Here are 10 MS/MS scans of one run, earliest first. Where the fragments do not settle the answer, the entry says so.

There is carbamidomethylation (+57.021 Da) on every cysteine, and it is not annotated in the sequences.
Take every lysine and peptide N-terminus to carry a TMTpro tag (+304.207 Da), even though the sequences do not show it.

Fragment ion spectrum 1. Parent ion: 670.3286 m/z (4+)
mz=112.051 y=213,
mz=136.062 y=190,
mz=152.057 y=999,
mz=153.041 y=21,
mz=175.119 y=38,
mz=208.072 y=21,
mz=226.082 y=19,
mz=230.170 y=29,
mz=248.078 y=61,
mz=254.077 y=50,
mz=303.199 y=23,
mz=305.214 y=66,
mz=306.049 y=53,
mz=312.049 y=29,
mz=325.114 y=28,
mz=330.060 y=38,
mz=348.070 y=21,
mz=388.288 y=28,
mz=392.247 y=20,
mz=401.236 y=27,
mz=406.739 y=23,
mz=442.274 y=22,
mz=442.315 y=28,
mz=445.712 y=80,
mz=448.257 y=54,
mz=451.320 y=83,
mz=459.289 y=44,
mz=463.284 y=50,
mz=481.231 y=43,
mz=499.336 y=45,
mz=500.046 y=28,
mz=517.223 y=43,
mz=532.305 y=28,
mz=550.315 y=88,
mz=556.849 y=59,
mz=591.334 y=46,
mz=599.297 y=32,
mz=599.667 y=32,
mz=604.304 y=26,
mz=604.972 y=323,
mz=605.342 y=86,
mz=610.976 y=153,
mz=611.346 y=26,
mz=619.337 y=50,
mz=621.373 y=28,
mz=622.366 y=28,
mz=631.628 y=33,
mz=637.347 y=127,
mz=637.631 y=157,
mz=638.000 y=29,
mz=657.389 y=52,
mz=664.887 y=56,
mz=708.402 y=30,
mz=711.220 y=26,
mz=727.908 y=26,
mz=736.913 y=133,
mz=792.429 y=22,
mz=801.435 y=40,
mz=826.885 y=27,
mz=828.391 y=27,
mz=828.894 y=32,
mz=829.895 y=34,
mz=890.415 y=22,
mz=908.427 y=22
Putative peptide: SASSSS[Phospho]DAEGSSEDNKK
Estimated confidence: 0.60
Not ruled out: SASSS[Phospho]SDAEGSSEDNKK [0.25]; SASS[Phospho]SSDAEGSSEDNKK [0.05]
Interpreted peaks (first sequence):
y8++	736.91
b4	637.35
b3	550.32
y1	451.32
whole tag	305.21
y4++	556.85
y6++	664.89
b2	463.28
b4-H2O	619.34
y3++	499.34
y9++	801.44
y7++	708.40
y2++	442.32
y5++	621.37
b3-H2O	532.31
y8-H2O++	727.91
y9-H2O++	792.43
b7-H3PO4	908.43
b1	392.25

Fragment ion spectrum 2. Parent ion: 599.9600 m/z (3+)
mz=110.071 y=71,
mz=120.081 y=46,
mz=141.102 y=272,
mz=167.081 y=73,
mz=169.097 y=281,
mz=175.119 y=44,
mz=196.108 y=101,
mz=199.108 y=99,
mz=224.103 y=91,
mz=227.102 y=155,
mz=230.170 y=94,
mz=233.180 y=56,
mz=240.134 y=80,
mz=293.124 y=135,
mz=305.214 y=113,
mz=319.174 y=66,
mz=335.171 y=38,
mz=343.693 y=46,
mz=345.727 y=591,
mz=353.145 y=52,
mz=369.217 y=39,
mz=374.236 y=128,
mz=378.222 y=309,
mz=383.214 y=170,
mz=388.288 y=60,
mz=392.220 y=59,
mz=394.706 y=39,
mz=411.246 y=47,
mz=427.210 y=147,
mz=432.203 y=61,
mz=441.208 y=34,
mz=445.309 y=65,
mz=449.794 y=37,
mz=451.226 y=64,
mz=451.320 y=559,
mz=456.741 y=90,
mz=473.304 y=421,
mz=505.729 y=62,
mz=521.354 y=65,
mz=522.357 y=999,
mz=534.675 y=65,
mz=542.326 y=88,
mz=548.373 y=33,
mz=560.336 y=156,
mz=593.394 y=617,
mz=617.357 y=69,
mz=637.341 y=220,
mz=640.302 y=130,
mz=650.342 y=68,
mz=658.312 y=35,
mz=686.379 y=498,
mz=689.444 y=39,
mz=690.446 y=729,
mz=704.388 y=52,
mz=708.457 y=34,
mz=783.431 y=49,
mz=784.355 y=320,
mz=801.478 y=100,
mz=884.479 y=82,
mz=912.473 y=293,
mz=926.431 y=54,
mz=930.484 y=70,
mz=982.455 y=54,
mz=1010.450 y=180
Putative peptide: S[Phospho]VSGS[Phospho]PEPAAK
Estimated confidence: 0.99
Not ruled out: -
Chemical formula: C59[13C]14H124N14[15N]4O29P2; Intensity explained: 59%
Interpreted peaks:
y2	522.36
y4	690.45
y3	593.39
y4++	345.73
y1	451.32
b2-H3PO4	473.30
b5-H3PO4	784.36
int. PA	169.10
int. PA-CO	141.10
b7-H3PO4	1010.45
b3-H3PO4	560.34
int. PE	227.10
b3-H2O	640.30
whole tag	305.21
y5-H2O	801.48
int. PE-CO	199.11
int. PAA	240.13
b4-H3PO4	617.36
b3	658.31

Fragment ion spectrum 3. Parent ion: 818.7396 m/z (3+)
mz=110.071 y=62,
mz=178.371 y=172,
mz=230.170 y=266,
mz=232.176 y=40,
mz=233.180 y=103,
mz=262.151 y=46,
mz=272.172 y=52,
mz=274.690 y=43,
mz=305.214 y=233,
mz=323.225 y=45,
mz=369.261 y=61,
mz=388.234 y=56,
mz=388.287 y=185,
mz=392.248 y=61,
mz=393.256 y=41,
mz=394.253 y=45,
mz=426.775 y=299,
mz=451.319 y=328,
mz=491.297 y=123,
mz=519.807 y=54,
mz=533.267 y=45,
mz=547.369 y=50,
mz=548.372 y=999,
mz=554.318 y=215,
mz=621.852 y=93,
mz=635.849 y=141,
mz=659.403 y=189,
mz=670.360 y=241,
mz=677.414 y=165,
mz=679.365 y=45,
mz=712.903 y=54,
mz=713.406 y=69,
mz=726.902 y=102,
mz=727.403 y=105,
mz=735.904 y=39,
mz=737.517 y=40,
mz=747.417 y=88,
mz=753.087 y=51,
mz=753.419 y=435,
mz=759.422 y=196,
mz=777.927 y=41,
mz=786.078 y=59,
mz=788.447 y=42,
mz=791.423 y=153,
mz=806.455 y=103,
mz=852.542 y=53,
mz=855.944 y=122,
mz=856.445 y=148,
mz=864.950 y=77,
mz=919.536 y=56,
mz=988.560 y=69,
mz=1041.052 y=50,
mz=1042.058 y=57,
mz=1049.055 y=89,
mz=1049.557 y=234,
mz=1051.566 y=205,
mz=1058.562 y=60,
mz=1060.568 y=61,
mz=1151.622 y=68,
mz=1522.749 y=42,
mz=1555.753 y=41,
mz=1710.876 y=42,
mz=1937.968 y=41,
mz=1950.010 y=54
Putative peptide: KDEGS[Phospho]YS[Phospho]LEEPK
Estimated confidence: 0.99
Not ruled out: -
Chemical formula: C83[13C]21H169N17[15N]6O39P2; Intensity explained: 44%
Interpreted peaks:
y2	548.37
y1	451.32
b2++	426.78
whole tag	305.21
b5-H3PO4++	554.32
y3-H2O	659.40
y3	677.41
b6-H3PO4++	635.85
b3++	491.30
y4	806.46
y6-H3PO4	988.56
y7-H3PO4	1151.62
b1++	369.26
parent-H3PO4+++	786.08
y5	919.54
b4++	519.81
b2	852.54
y2++	274.69
y4-H2O	788.45
b1	737.52

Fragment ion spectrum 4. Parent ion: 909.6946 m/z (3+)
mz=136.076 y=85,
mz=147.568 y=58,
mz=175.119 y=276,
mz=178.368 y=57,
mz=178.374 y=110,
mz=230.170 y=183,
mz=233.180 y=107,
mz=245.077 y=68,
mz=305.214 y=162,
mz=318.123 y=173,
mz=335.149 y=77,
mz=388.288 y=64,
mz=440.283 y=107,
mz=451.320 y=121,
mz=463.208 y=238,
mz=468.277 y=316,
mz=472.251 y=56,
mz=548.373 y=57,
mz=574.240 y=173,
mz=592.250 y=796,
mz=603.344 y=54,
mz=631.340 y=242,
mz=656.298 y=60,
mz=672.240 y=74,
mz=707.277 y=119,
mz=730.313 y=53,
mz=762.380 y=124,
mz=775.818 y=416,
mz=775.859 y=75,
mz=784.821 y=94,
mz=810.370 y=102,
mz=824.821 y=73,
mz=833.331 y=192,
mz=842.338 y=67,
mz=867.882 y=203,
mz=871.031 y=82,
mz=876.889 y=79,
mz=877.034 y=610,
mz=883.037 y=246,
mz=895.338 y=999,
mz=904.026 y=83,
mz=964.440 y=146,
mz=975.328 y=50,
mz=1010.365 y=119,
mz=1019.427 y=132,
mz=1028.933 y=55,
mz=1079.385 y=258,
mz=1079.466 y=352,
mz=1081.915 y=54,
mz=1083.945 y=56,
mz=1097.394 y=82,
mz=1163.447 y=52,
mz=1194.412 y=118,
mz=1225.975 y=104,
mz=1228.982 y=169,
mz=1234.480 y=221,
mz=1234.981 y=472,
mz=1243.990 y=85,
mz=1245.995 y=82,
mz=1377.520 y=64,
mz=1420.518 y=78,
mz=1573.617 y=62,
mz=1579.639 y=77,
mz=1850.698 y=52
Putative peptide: YYMSDDISRDS[Phospho]DGMDEQCR
Estimated confidence: 0.90
Not ruled out: YYMSDDIS[Phospho]RDSDGMDEQCR [0.05]
Chemical formula: C100[13C]7H165N28[15N]2O45PS3; Intensity explained: 67%
Interpreted peaks (first sequence):
y7	895.34
y4	592.25
parent-H3PO4+++	877.03
y13-H3PO4++	775.82
b6	1079.47
b1	468.28
y1	175.12
y9-H3PO4	1079.39
b2	631.34
y3	463.21
b12-H3PO4++	867.88
y14-H3PO4++	833.33
y4-H2O	574.24
y2-NH3	318.12
whole tag	305.21
b5	964.44
b15-H3PO4++	1019.43
b3	762.38
y5	707.28
y8	1010.37
y10-H3PO4	1194.41
a1	440.28
b11-H3PO4++	810.37
imm. Y	136.08
parent-NH3+++	904.03
y2	335.15
b10++	775.86
int. DE	245.08
b16-H3PO4++	1083.95
int. DISR	472.25
a2	603.34

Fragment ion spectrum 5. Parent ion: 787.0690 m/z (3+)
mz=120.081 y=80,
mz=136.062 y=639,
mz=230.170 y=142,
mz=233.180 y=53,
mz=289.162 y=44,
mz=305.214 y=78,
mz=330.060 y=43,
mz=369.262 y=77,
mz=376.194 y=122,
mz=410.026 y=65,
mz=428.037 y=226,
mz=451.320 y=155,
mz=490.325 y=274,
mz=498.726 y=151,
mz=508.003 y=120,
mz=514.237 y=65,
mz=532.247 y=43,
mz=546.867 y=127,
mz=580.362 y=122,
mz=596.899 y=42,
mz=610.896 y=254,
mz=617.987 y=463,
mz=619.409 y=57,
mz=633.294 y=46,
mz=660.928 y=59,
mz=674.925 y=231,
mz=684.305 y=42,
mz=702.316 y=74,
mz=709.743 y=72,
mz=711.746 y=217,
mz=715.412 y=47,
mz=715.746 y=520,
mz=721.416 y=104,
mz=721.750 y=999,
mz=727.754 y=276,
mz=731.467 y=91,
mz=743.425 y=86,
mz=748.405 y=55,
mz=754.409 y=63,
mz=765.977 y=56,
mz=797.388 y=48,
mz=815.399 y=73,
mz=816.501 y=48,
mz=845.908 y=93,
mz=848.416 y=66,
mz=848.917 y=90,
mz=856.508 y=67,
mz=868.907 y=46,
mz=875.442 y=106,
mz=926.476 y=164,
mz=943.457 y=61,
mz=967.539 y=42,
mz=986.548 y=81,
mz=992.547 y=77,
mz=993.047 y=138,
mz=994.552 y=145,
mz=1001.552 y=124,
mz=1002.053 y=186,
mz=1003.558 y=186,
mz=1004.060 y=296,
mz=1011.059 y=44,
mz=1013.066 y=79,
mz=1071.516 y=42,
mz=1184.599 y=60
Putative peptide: KLELQQLS[Phospho]TSS[Phospho]SGGR
Estimated confidence: 0.60
Not ruled out: KLELQQLS[Phospho]TS[Phospho]SSGGR [0.35]
Interpreted peaks (first sequence):
b3++	490.33
b5++	610.90
b6++	674.93
b4++	546.87
y4	376.19
b7++	731.47
whole tag	305.21
b1++	369.26
parent-H3PO4+++	754.41
b8-H3PO4++	765.98
b9-H3PO4++	816.50
y7-H3PO4	633.29
y3	289.16
y6-H3PO4	532.25

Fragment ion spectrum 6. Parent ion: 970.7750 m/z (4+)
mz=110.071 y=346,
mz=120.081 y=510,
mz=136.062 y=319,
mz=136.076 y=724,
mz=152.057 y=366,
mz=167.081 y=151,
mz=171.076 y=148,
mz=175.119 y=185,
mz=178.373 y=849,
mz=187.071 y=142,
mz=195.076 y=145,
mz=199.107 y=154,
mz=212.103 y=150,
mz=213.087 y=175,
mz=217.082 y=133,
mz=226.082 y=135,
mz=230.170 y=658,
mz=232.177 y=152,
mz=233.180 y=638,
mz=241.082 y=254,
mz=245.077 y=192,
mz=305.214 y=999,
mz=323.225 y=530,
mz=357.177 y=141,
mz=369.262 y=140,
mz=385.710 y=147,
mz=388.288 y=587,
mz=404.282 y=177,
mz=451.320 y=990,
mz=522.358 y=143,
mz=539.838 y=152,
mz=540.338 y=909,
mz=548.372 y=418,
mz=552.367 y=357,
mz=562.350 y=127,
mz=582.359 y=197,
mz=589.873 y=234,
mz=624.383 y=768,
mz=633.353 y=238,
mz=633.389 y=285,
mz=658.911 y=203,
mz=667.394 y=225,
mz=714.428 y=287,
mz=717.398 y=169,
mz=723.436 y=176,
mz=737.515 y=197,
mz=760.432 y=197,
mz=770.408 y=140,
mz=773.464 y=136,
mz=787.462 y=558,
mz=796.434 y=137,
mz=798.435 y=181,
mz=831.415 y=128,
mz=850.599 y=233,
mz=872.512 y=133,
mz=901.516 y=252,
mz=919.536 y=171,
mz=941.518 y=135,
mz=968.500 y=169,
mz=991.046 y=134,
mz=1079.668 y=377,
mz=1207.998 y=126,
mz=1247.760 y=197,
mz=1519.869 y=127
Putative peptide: KLGGDVS[Phospho]PTQIDVSQFGSFKEDTK
Estimated confidence: 0.95
Not ruled out: -
Chemical formula: C145[13C]28H280N33[15N]8O55P; Intensity explained: 42%
Interpreted peaks:
whole tag	305.21
y1	451.32
b5++	540.34
b7-H3PO4++	624.38
b10-H3PO4++	787.46
imm. F	120.08
b5	1079.67
y2	552.37
b12-H3PO4++	901.52
b6++	589.87
b2	850.60
y3	667.39
y8++	760.43
b7-H3PO4	1247.76
b1	737.52
b9-H3PO4++	723.44
int. QID	357.18
b1++	369.26
y4	796.43
y11++	941.52
y12++	991.05
y8	1519.87

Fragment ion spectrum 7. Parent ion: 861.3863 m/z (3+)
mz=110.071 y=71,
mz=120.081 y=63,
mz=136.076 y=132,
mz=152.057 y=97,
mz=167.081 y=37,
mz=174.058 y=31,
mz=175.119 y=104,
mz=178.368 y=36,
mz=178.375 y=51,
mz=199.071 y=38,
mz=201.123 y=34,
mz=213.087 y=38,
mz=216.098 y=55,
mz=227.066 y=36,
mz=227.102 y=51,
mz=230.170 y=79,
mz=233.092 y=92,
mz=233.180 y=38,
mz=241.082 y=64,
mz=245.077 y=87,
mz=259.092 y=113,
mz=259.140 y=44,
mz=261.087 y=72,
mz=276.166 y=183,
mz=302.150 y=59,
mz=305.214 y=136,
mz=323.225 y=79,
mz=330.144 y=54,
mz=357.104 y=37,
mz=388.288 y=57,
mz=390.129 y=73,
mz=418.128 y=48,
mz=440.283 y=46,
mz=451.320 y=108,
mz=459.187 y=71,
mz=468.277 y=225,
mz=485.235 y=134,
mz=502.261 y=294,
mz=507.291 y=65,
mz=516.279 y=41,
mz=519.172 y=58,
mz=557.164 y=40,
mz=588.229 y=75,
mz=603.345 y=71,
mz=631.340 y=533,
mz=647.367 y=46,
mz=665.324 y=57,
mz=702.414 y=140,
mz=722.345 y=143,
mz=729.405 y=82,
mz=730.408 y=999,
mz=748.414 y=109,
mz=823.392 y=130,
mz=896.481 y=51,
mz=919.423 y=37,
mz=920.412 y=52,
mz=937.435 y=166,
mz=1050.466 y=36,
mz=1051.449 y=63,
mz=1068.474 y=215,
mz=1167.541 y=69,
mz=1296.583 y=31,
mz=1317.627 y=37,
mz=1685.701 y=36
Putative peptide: YYVPS[Phospho]YEEVMNTGYPETR
Estimated confidence: 0.98
Not ruled out: -
Chemical formula: C107[13C]7H166N23[15N]2O39PS; Intensity explained: 69%
Interpreted peaks:
b3	730.41
b2	631.34
y4	502.26
b1	468.28
y9	1068.47
y2	276.17
y8	937.44
y6	722.35
a3	702.41
whole tag	305.21
y4-NH3	485.24
imm. Y	136.08
y7	823.39
int. EE	259.09
y1	175.12
a2	603.35
y10	1167.54
int. EE-H2O	241.08
y9-NH3	1051.45
y5	665.32
int. NT	216.10
y8-NH3	920.41
int. PE	227.10
b5-H3PO4	896.48
a1	440.28
y2-NH3	259.14
int. PS[Phospho]YE	557.16
y8-H2O	919.42
b8-H3PO4	1317.63
y9-H2O	1050.47
y11	1296.58

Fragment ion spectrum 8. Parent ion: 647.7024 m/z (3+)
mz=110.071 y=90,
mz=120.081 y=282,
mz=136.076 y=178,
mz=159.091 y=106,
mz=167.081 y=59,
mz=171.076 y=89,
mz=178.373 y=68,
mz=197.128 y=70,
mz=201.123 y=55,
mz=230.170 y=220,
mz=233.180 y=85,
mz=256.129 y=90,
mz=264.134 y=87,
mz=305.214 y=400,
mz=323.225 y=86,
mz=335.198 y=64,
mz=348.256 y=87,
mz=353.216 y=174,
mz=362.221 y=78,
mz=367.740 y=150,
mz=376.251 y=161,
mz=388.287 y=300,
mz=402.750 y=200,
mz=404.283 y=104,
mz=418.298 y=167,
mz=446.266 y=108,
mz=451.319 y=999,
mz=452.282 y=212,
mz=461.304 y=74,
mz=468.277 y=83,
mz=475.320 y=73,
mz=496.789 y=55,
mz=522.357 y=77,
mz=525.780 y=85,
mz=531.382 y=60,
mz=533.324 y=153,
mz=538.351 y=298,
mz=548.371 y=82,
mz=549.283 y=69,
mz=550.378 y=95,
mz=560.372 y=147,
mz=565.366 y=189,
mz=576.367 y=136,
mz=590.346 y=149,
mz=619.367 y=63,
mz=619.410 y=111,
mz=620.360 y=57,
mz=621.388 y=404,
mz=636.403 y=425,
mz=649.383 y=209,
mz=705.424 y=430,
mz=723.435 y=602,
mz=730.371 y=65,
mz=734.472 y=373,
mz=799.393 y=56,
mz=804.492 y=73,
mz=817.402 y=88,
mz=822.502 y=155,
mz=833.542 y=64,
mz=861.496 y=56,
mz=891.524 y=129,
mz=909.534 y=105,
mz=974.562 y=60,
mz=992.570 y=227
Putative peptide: FLASVSTVLT[Phospho]SK
Estimated confidence: 0.50
Not ruled out: FIASVSTVLT[Phospho]SK [0.50]
Interpreted peaks (first sequence):
y1	451.32
b4	723.44
b4-H2O	705.42
b3	636.40
y3-H3PO4	621.39
whole tag	305.21
y4-H3PO4	734.47
y2	538.35
imm. F	120.08
b7-H2O	992.57
b1	452.28
b2	565.37
b5	822.50
y4-H3PO4++	367.74
b6-H2O	891.52
b6	909.53
b5-H2O	804.49
y5-H3PO4	833.54
int. TV	201.12

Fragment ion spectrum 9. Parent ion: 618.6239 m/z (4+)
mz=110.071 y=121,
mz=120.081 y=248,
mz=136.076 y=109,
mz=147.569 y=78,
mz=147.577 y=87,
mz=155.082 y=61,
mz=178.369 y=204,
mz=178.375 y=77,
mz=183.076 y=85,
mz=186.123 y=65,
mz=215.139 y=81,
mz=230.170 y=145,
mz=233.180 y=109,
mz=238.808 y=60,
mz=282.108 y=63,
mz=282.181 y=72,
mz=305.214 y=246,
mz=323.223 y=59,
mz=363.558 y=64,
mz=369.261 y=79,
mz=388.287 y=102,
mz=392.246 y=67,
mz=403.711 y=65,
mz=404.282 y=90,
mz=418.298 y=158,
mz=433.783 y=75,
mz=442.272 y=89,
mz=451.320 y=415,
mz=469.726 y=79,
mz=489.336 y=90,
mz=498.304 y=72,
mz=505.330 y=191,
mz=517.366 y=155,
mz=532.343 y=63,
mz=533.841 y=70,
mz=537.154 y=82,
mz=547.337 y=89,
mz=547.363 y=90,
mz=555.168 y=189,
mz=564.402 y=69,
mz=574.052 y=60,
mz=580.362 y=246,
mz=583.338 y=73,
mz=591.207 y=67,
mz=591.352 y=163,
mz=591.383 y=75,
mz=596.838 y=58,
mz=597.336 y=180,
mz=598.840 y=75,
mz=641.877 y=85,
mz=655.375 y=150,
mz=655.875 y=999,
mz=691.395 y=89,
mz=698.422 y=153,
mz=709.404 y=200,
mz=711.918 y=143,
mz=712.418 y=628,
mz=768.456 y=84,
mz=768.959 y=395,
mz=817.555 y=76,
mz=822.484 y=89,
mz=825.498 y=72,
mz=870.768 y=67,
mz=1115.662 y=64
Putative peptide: SKLEDEILLLEEK
Estimated confidence: 0.99
Not ruled out: -
Chemical formula: C93[13C]21H194N18[15N]6O34; Intensity explained: 42%
Interpreted peaks:
b6++	655.88
b7++	712.42
y1	451.32
b8++	768.96
whole tag	305.21
y2	580.36
y3	709.40
b5++	591.35
y3-H2O	691.40
y4	822.48
b9++	825.50
b4++	533.84
b1	392.25

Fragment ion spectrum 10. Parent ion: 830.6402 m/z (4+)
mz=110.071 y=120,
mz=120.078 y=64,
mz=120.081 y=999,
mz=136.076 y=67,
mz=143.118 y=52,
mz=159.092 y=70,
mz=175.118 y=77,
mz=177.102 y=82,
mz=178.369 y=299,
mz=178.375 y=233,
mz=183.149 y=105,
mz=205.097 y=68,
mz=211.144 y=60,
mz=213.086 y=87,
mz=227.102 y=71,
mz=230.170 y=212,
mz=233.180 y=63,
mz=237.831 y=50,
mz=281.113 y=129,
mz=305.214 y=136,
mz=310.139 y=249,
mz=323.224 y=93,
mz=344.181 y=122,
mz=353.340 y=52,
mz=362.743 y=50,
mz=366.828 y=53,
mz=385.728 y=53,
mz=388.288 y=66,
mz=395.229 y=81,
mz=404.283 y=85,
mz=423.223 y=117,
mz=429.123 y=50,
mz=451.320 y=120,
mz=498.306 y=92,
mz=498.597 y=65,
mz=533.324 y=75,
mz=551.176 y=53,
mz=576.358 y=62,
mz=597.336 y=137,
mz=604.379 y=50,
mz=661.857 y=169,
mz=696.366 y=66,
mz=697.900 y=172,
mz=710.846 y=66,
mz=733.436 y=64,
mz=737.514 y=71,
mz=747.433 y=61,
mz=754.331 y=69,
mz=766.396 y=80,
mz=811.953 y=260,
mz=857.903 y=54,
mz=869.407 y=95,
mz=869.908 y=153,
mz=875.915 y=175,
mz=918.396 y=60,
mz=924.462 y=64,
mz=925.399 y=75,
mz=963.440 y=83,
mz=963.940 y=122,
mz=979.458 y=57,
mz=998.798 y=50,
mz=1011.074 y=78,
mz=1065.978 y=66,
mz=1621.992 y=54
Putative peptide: WIKDENVEFDS[Phospho]DEEEPPDLPLD
Estimated confidence: 0.90
Not ruled out: -
Chemical formula: C132[13C]14H218N27[15N]4O54P; Intensity explained: 34%
Interpreted peaks:
imm. F	120.08
b8++	811.95
int. PPD	310.14
b6++	697.90
whole tag	305.21
y3	344.18
int. PPDL	423.22
y7	766.40
imm. W	159.09
b4++	576.36
b7++	747.43
b2	604.38

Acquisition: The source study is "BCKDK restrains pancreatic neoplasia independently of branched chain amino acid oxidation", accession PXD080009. The sample material stems from Mus musculus. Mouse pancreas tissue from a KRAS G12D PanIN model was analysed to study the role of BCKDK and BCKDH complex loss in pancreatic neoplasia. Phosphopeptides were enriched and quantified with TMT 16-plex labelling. Experimental condition: material: pancreas tissue; extract: phosphopeptide enrichment (Fe-NTA). Proteins were proteolysed with trypsin. For these measurements the instrument was Orbitrap Fusion Lumos and fragmentation was done by HCD.